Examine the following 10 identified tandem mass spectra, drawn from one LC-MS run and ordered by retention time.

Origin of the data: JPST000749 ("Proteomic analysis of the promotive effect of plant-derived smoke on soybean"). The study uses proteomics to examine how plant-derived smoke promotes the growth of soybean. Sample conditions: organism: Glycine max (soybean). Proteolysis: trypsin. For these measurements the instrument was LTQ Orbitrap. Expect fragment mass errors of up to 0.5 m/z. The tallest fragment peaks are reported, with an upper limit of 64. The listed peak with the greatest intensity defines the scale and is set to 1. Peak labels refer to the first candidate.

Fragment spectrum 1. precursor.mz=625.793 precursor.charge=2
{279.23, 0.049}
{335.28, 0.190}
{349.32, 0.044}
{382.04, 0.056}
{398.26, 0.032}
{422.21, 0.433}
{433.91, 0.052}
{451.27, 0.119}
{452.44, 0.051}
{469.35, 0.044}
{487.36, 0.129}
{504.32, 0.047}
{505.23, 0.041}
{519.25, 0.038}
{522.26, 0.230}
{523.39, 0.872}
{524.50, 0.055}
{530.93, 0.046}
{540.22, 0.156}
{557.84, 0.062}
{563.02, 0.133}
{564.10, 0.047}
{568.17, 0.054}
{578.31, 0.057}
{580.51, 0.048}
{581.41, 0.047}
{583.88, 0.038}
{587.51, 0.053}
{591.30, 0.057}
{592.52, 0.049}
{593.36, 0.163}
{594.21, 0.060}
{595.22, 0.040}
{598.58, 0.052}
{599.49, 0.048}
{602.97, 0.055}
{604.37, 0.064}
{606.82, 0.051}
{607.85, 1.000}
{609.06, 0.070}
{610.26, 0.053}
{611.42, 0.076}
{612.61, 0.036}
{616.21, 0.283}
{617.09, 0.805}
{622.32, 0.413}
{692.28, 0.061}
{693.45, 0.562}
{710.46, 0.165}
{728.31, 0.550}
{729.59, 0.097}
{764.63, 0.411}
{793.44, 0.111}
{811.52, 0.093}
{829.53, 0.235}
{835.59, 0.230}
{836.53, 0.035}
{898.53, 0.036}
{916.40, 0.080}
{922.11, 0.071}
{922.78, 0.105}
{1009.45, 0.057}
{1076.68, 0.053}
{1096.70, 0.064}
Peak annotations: 335.28 [y2 +C[Carbamidomethyl]R], 422.21 [y3 +S], 523.39 [y4 +T], 622.32 [y5 +V], 693.45 [y6 +A], 764.63 [y7 +A], 835.59 [y8 +A], 922.78 [y9 +S], 1009.45 [y10 +S], 1096.70 [y11 +S], 487.36 [b6], 728.31 [b9 +AAV], 829.53 [b10 +T], 1076.68 [b12 +SC[Carbamidomethyl]], 604.37 [y5-H2O], 398.26 [b5-H2O], 469.35 [b6-H2O], 611.42 [b8-H2O], 710.46 [b9-H2O], 811.52 [b10-H2O], 898.53 [b11-H2O], 540.22 [b7-H2O or y11-H2O++], 617.09 [prec-H2O++], 524.50 [y4 isotope], 612.61 [b8-H2O isotope], 836.53 [y8 isotope]
Candidate: GPSSSAAAVTSC[Carbamidomethyl]R
Chance of being right: 99%

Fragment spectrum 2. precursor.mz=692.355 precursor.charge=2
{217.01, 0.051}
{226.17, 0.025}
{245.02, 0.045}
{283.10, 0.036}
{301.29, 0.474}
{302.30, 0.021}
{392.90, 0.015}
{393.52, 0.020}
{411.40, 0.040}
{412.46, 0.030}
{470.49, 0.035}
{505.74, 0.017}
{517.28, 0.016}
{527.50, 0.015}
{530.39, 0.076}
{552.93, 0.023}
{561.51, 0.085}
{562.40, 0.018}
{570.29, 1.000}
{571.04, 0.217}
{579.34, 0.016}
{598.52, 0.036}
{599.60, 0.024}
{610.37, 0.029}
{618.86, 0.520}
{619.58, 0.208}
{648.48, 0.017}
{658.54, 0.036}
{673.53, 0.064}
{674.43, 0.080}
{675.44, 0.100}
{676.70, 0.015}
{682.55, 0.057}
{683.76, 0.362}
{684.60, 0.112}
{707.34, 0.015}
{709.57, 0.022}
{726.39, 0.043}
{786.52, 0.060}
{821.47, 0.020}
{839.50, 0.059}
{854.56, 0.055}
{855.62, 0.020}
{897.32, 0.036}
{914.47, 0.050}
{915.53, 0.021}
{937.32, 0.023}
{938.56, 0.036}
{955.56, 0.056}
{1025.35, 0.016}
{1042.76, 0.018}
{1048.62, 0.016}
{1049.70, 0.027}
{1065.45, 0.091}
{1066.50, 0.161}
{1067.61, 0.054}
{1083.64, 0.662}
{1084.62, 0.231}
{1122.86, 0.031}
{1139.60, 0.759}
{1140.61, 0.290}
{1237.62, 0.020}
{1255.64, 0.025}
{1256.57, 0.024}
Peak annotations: 301.29 [y3 +PGK], 530.39 [y5 +TQ], 658.54 [y6 +Q], 786.52 [y7 +Q], 914.47 [y8 +Q], 1139.60 [y10 +PQ], 618.86 [y11++ +P], 598.52 [b5], 726.39 [b6 +Q], 854.56 [b7 +Q], 955.56 [b8 +T], 1083.64 [b9 +Q], 411.40 [y4-H2O], 561.51 [y10-H2O++], 938.56 [b8-NH3], 1065.45 [b9-H2O], 1066.50 [b9-NH3], 570.29 [y10++ or a5], 683.76 [prec-H2O++], 855.62 [b7 isotope], 915.53 [y8 isotope], 1067.61 [b9-NH3 isotope], 1084.62 [b9 isotope], 1140.61 [y10 isotope]
Candidate: FPPQQQQTQPGK
Chance of being right: 99%

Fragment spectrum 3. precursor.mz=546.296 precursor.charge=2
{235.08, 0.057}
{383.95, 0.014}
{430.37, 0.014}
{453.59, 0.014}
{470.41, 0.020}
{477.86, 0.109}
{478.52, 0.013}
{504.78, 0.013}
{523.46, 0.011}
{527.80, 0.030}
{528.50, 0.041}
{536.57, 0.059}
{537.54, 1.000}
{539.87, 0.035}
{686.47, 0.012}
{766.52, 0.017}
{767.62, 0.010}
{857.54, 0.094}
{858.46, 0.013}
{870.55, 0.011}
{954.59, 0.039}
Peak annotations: 430.37 [y4], 857.54 [y8], 954.59 [y9 +P], 477.86 [y9++], 235.08 [b2 +HP], 537.54 [prec-H2O++], 858.46 [y8 isotope]
Candidate: HPSINLPADK
Chance of being right: 90%

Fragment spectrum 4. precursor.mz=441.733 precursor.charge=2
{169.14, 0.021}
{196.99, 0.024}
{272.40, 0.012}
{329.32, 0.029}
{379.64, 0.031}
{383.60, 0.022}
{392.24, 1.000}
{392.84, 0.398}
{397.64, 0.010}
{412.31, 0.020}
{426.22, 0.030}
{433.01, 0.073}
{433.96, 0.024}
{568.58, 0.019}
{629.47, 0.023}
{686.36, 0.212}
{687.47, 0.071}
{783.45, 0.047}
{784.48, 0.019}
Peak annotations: 272.40 [y2 +PR], 329.32 [y3 +G], 629.47 [y5 +WN], 686.36 [y6 +G], 783.45 [y7 +P], 392.24 [y7++], 196.99 [b2 +VP], 426.22 [y4-NH3], 169.14 [a2], 412.31 [a4], 433.01 [prec-H2O++], 687.47 [y6 isotope], 784.48 [y7 isotope]
Candidate: VPGWNGPR
Chance of being right: 99%

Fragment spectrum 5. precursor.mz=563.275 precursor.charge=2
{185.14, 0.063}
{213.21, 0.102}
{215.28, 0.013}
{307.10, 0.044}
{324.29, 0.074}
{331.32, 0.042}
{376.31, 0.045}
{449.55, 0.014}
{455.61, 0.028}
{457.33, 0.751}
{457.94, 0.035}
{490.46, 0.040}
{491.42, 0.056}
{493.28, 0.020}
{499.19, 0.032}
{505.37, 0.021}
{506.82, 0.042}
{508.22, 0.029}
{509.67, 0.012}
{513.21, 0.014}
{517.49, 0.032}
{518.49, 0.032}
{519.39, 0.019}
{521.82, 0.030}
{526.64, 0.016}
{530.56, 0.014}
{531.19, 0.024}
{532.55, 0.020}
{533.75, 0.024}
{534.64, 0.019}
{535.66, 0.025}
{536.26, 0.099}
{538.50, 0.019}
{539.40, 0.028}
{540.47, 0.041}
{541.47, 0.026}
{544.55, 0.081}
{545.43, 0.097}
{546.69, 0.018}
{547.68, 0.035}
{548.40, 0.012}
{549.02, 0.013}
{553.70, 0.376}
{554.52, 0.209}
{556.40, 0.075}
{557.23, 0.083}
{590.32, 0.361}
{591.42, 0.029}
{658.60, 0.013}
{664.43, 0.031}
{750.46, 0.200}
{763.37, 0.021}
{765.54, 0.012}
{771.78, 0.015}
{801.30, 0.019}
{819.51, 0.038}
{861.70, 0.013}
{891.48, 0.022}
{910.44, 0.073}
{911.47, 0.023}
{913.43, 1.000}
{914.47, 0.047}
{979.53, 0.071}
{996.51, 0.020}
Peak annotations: 307.10 [y2 +C[Carbamidomethyl]K], 493.28 [y4 +SV], 590.32 [y5 +P], 750.46 [y6 +C[Carbamidomethyl]], 913.43 [y7 +Y], 457.33 [y7++], 506.82 [y8++ +V], 213.21 [b2 +LV], 376.31 [b3 +Y], 536.26 [b4 +C[Carbamidomethyl]], 819.51 [b7 +PSV], 979.53 [b8 +C[Carbamidomethyl]], 185.14 [a2], 591.42 [y5 isotope], 914.47 [y7 isotope]
Candidate: LVYC[Carbamidomethyl]PSVC[Carbamidomethyl]K
Chance of being right: 99%

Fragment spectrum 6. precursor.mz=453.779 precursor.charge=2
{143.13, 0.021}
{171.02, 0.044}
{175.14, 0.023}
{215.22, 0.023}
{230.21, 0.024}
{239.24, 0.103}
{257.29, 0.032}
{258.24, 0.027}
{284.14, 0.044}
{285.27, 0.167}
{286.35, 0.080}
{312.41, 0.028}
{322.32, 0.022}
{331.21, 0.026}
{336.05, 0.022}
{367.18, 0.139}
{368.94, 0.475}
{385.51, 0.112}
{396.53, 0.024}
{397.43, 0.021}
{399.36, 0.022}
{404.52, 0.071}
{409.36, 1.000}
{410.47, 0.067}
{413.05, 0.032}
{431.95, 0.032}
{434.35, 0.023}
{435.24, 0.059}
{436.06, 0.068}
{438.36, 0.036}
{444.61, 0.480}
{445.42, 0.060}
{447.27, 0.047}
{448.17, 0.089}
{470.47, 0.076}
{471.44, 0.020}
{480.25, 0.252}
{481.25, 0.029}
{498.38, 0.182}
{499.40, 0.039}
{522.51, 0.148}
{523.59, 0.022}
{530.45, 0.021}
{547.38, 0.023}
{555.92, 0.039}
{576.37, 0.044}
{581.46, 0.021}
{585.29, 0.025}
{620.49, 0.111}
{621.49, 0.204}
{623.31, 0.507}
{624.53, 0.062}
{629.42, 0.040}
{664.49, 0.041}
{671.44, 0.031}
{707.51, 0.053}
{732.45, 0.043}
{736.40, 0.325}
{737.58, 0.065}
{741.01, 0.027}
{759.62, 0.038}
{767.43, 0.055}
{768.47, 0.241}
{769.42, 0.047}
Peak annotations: 175.14 [y1 +R], 409.36 [y3 +PH], 522.51 [y4 +I], 623.31 [y5 +T], 736.40 [y6 +I], 368.94 [y6++], 284.14 [b3 +VAI], 385.51 [b4 +T], 498.38 [b5 +I], 732.45 [b7 +PH], 480.25 [b5-H2O], 143.13 [a2], 367.18 [b4-H2O or b7++], 444.61 [prec-H2O++], 410.47 [y3 isotope], 481.25 [b5-H2O isotope], 499.40 [b5 isotope], 523.59 [y4 isotope], 737.58 [y6 isotope]
Candidate: VAITIPHR
Chance of being right: 99%

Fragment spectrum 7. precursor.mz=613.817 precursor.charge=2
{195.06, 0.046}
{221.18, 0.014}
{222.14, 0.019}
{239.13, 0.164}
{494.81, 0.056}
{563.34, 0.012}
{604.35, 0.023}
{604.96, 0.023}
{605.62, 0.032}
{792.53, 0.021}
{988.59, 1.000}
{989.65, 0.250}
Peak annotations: 988.59 [y8], 494.81 [y8++], 239.13 [b2 +TH], 221.18 [b2-H2O], 604.96 [prec-H2O++], 989.65 [y8 isotope]
Candidate: THPVNFLNER
Chance of being right: 90%

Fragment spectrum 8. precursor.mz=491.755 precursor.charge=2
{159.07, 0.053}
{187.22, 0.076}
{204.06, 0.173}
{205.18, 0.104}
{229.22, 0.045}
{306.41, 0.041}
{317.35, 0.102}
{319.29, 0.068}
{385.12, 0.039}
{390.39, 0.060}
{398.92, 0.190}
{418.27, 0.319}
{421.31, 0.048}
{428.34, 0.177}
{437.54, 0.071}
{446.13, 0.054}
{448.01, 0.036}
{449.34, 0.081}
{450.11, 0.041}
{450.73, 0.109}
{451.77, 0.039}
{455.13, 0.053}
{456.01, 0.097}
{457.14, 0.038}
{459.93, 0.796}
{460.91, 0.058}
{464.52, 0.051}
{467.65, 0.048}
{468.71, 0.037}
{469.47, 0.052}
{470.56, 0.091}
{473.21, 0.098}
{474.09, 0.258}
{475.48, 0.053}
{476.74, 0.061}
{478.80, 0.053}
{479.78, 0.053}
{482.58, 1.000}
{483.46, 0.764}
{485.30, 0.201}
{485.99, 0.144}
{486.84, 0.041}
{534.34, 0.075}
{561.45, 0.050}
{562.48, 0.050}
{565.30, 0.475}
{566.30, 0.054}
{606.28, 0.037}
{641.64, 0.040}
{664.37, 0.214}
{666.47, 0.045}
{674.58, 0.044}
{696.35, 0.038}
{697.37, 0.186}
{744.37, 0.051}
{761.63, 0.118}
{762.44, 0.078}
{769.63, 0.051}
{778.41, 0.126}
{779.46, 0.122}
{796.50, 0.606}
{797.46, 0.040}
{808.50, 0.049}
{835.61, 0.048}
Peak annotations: 204.06 [y2 +GK], 317.35 [y3 +I], 418.27 [y4 +T], 664.37 [y6 +VF], 778.41 [y7 +N], 835.61 [y8 +G], 319.29 [b3 +M[Oxidation]GN], 666.47 [b6 +VFT], 565.30 [y5 or b5], 482.58 [prec-H2O++]
Candidate: M[Oxidation]GNVFTIGK
Chance of being right: 99%

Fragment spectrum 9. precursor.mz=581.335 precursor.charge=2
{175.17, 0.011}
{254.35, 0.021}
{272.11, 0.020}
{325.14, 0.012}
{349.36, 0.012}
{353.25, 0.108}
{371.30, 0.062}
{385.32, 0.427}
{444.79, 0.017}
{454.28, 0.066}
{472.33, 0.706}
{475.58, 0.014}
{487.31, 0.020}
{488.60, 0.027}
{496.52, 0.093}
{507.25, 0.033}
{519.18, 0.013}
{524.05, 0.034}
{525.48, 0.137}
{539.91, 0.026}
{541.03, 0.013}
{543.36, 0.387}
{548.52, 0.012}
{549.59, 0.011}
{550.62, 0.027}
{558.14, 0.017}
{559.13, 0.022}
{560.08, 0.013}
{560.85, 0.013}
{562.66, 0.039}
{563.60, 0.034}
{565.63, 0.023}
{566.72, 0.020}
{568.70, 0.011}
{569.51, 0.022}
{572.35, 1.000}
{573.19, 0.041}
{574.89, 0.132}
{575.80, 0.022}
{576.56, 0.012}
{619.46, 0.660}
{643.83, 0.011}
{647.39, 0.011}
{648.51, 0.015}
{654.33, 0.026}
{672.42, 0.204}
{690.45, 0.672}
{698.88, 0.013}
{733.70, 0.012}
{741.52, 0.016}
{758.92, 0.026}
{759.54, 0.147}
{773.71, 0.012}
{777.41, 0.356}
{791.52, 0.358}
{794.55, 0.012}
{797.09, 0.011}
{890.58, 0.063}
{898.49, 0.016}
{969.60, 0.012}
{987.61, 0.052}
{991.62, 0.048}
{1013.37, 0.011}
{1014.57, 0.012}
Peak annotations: 385.32 [y3 +PLR], 619.46 [y5 +FS], 690.45 [y6 +A], 791.52 [y7 +T], 890.58 [y8 +V], 991.62 [y9 +T], 496.52 [y9++], 371.30 [b4], 543.36 [b6 +TA], 777.41 [b8 +FS], 987.61 [b10 +PL], 254.35 [b3-H2O], 353.25 [b4-H2O], 525.48 [b6-H2O], 759.54 [b8-H2O], 472.33 [y4 or b5], 672.42 [b7-H2O or y6-H2O], 572.35 [prec-H2O++]
Candidate: GITVTAFSPLR
Chance of being right: 99%

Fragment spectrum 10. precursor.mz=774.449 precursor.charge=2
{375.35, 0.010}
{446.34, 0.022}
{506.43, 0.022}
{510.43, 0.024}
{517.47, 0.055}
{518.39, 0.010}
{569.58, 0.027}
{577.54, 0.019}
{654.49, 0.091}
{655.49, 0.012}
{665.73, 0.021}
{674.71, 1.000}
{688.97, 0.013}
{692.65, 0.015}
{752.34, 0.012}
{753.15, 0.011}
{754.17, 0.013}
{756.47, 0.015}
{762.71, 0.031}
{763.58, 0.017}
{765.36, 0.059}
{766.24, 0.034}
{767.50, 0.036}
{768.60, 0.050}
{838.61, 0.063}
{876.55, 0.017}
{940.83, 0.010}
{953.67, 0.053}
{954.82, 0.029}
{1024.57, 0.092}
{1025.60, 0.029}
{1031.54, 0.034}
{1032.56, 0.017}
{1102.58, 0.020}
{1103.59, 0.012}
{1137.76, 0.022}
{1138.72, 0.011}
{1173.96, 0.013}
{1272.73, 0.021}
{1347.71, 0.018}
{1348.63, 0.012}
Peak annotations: 446.34 [y4], 517.47 [y5 +A], 654.49 [y6 +H], 767.50 [y7 +I], 838.61 [y8 +A], 953.67 [y9 +D], 1024.57 [y10 +A], 1137.76 [y11 +L], 569.58 [y11++], 674.71 [y13++ +PL], 1031.54 [b10], 1102.58 [b11 +A], 1272.73 [b13 +AV], 506.43 [b5-H2O], 765.36 [prec-H2O++], 518.39 [y5 isotope], 655.49 [y6 isotope], 954.82 [y9 isotope], 1025.60 [y10 isotope], 1032.56 [b10 isotope], 1103.59 [b11 isotope], 1138.72 [y11 isotope]
Candidate: TVPLLADAIHAAVTR
Chance of being right: 99%